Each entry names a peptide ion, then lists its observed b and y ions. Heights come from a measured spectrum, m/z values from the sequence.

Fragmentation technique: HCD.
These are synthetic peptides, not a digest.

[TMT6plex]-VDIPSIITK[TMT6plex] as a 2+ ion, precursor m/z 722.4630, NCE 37
329.239	14	b1
376.276	29	y1
444.266	100	b2
477.323	22	y2
557.350	33	b3
558.347	6	y8(2+)
590.407	15	y3
654.402	2	b4
703.492	5	y4
741.434	6	b5
790.524	5	y5
854.518	7	b6
887.576	53	y6
967.603	5	b7
1000.660	12	y7
1068.650	3	b8
1115.687	6	y8

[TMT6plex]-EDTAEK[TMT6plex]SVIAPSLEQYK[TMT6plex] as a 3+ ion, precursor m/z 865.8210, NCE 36
359.213	11	b1
376.276	37	y1
474.240	37	b2
539.339	33	y2
547.308	11	y7(2+)
566.816	19	b6(2+)
575.287	7	b3
582.827	3	y8(2+)
610.332	62	b7(2+)
659.866	100	b8(2+)
667.398	30	y3
716.408	98	b9(2+)
751.927	88	b10(2+)
775.367	16	b5
796.440	24	y4
800.453	2	b11(2+)
843.969	11	b12(2+)
900.511	5	b13(2+)
909.524	12	y5
911.048	7	y12(2+)
965.033	12	b14(2+)
996.556	14	y6
1011.088	3	y14(2+)
1029.062	8	b15(2+)
1061.612	12	y15(2+)
1093.609	95	y7
1110.594	4	b16(2+)
1119.125	5	y16(2+)
1132.625	6	b6
1164.646	45	y8
1219.657	47	b7
1277.730	24	y9
1318.725	12	b8
1376.799	5	y10
1431.810	13	b9
1463.831	6	y11
1502.847	12	b10

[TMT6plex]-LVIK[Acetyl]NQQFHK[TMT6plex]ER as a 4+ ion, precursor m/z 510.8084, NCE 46
175.119	18	y1
266.831	1	y4(3+)
304.162	4	y2
331.213	4	y3(2+)
343.254	100	b1
399.743	11	y4(2+)
442.323	94	b2
473.277	10	y5(2+)
537.306	5	y6(2+)
555.407	25	b3
601.336	2	y7(2+)
658.357	4	y8(2+)
661.419	2	y3
725.512	3	b4
743.410	1	y9(2+)
798.478	3	y4
945.547	2	y5

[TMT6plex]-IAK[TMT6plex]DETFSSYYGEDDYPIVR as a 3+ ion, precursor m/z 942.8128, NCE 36
175.119	27	y1
274.187	4	y2
343.254	15	b1
386.278	5	b3(2+)
387.271	1	y3
414.291	7	b2
443.792	43	b4(2+)
484.324	18	y4
508.313	18	b5(2+)
558.837	23	b6(2+)
632.371	17	b7(2+)
647.388	100	y5
675.887	23	b8(2+)
719.403	33	b9(2+)
762.414	25	y6
771.549	1	b3
800.935	20	b10(2+)
877.441	12	y7
882.466	16	b11(2+)
886.576	5	b4
975.498	5	b13(2+)
1006.484	6	y8
1015.619	3	b5
1033.012	8	b14(2+)
1063.505	34	y9
1090.525	33	b15(2+)
1116.667	4	b6
1172.057	7	b16(2+)
1226.569	25	y10
1242.592	8	y19(2+)
1326.660	5	b19(2+)
1350.767	3	b8
1389.632	9	y11
1437.799	3	b9
1476.664	7	y12
1563.696	9	y13
1710.765	5	y14
1811.812	2	y15
1940.855	3	y16

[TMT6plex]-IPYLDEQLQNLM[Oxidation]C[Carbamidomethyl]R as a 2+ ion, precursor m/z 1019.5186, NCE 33
175.119	3	y1
335.150	3	y2
343.254	100	b1
440.307	2	b2
482.185	1	y3
603.370	3	b3
709.312	1	y5
716.454	3	b4
831.481	6	b5
837.371	2	y6
848.395	3	y13(2+)
950.455	1	y7
960.524	2	b6
1078.513	1	y8
1088.583	1	b7
1201.667	1	b8
1207.556	3	y9
1322.583	1	y10
1695.783	4	y13

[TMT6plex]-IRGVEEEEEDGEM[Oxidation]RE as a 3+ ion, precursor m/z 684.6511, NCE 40
148.060	14	y1
250.181	27	b2(2+)
278.692	14	b3(2+)
304.162	27	y2
328.226	8	b4(2+)
343.254	14	b1
392.748	80	b5(2+)
451.197	16	y3
457.269	69	b6(2+)
499.355	6	b2
521.790	69	b7(2+)
586.311	67	b8(2+)
637.261	12	y5
650.833	41	b9(2+)
655.445	2	b4
708.346	100	b10(2+)
736.857	41	b11(2+)
752.288	6	y6
784.488	6	b5
801.378	37	b12(2+)
881.331	2	y7
913.530	6	b6
1042.573	6	b7
1171.616	4	b8